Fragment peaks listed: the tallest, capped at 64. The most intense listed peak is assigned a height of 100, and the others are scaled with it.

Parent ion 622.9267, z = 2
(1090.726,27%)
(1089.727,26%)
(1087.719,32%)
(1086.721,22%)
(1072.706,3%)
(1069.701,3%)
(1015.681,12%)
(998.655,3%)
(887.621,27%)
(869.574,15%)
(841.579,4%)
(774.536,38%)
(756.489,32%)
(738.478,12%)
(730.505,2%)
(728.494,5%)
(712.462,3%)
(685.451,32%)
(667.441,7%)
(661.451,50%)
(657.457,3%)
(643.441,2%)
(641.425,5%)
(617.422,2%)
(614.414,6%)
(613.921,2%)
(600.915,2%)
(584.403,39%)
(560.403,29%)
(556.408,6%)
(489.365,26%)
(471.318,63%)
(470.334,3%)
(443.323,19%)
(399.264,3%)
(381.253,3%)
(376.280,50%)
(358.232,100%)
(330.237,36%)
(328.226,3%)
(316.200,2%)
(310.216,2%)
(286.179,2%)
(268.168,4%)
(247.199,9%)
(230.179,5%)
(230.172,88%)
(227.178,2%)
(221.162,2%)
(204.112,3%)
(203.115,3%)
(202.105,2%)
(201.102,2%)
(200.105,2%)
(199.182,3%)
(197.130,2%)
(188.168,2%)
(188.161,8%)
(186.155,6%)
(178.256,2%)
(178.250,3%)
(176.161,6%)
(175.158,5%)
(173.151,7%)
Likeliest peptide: [TMT6plex]-QIITAIK[TMT6plex]
Reliability: near certain
Competing matches: none close
Molecular formula: C52[13C]8H107N11[15N]2O14
Calculated mass: 1243.8270 Da
Matched intensity: 77%
Backbone bonds with an ion: 6 of 6
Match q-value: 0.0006
Source protein: RNA polymerase, sigma-24 subunit, ECF subfamily (Dhaf_0402, B8G1U6)
Residues: 98-104
Measured neutral mass: 1243.839 Da
Annotation: [(358.232, "b1"), (230.172, "cleaved tag"), (471.318, "b2"), (661.451, "y4"), (376.280, "y1"), (584.403, "b3"), (774.536, "y5"), (330.237, "a1"), (685.451, "b4"), (756.489, "b5"), (560.403, "y3"), (887.621, "y6"), (489.365, "y2"), (443.323, "a2"), (869.574, "b6"), (738.478, "b5-H2O"), (667.441, "b4-H2O"), (614.414, "precursor-NH3(2+)"), (556.408, "a3"), (728.494, "a5"), (268.168, "ITA-H2O internal"), (841.579, "a6"), (399.264, "IITA internal"), (657.457, "a4"), (328.226, "IIT internal"), (199.182, "II-CO internal"), (227.178, "II internal"), (643.441, "y4-H2O"), (286.179, "ITA internal"), (613.921, "precursor-H2O(2+)"), (310.216, "IIT-H2O internal")]

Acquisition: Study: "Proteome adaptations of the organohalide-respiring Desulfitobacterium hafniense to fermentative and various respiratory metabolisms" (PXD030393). Sample organism: Desulfitobacterium hafniense DCB-2. The digestion used trypsin. The fragmentation method was HCD, and the measurements were made on Orbitrap Fusion Lumos.